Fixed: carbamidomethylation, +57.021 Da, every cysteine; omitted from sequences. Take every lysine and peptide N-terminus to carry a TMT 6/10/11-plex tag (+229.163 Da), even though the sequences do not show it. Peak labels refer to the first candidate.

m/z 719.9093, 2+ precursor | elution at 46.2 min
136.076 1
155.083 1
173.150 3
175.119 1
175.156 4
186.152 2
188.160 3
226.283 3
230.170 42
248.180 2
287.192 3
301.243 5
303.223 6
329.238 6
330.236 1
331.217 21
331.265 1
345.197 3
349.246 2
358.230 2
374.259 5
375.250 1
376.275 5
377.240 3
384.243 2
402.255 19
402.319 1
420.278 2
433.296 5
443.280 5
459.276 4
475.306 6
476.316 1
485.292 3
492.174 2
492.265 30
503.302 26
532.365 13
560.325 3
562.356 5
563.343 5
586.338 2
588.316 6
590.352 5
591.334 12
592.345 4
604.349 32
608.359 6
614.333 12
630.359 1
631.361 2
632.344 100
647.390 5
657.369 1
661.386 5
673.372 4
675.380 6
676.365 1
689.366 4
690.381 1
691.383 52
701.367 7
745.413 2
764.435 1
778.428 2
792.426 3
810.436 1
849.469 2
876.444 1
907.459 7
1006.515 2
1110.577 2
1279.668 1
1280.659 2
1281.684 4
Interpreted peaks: tag ion at 230.170 | a1 at 301.243 | b1 at 329.238 | y1 at 376.275 | y2 at 433.296 | b2 at 443.280 | y3 at 532.365 | a3 at 562.356 | b3 at 590.352 | y4-NH3 at 630.359 | y4 at 647.390 | b4 at 661.386 | a5 at 764.435 | y5 at 778.428 | b5 at 792.426 | y6 at 849.469 | b6 at 907.459 | b7 at 1006.515 | y8 at 1110.577
Likeliest peptide: VNFAMN[Deamidated]VGK
Confidence: probable
Not ruled out: n/a
Mods: deamidation on N6; Chemical formula: C59[13C]8H109N13[15N]2O17S; Theoretical neutral mass: 1437.8056 Da; Precursor error: -1.1 ppm; Matched intensity: 22%; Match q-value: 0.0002; Protein: Pyruvate kinase PKM (PKM, P14618); Protein's organism: Homo sapiens

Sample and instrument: Organism of origin: Homo sapiens. Recorded for this sample: strain: SaOS-2; material: osteosarcoma cells; tmt mix: MST4 overexpression and empty vector control, three replicates each. Proteins were subjected to digestion with trypsin. The instrument was Orbitrap Fusion, and the fragmentation method was HCD.